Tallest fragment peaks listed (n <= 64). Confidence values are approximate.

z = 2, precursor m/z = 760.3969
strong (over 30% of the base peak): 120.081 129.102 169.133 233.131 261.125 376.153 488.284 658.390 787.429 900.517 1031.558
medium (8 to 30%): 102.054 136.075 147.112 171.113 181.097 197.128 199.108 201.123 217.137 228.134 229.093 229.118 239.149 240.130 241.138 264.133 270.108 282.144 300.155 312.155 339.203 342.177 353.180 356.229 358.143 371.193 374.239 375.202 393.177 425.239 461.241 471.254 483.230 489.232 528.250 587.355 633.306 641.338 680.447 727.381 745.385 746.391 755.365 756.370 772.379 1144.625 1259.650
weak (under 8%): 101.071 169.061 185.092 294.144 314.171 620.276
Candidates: {"M[Oxidation]LDLMLEAVNNIK": "almost certain"}
PTMs: oxidation on M1
Chemical formula: C65H114N16O21S2
Calculated mass: 1518.7786 Da
Intensity explained: 67%
Cleavages seen: 10 of 12
Fragment assignments: Imm-E 102.05, y1-H2O+ 129.10, y1+ 147.11, int(AV) 171.11, b2-CH4SO+ 197.13, int(LD-CO) 201.12, int(NI) 228.13, int(NN) 229.09, int(LD) 229.12, a2+ 233.13, b2+ 261.13, int(EAV-H2O) 282.14, int(EAV) 300.16, b3-CH4SO+ 312.16, int(LEA) 314.17, int(NNI) 342.18, y3-H2O+ 356.23, b3-H2O+ 358.14, y3+ 374.24, b3+ 376.15, b4-CH4SO+ 425.24, a4+ 461.24, y4-NH3+ 471.25, y4+ 488.28, b4+ 489.23, y5+ 587.36, b5+ 620.28, y6+ 658.39, y7+ 787.43, y8+ 900.52, y9+ 1031.56, y10+ 1144.63, y11+ 1259.65

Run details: The study provides deep proteomes of cell line models used in SARS-CoV-2 research (Calu-3, Caco-2, ACE2-transfected A549, Vero E6) and follows proteome changes upon SARS-CoV-2 infection of Vero E6 cells. It also builds spectral libraries for DIA and PRM assays of viral proteins. Peptides were generated by digestion with trypsin. Instrument of acquisition: Orbitrap Fusion Lumos.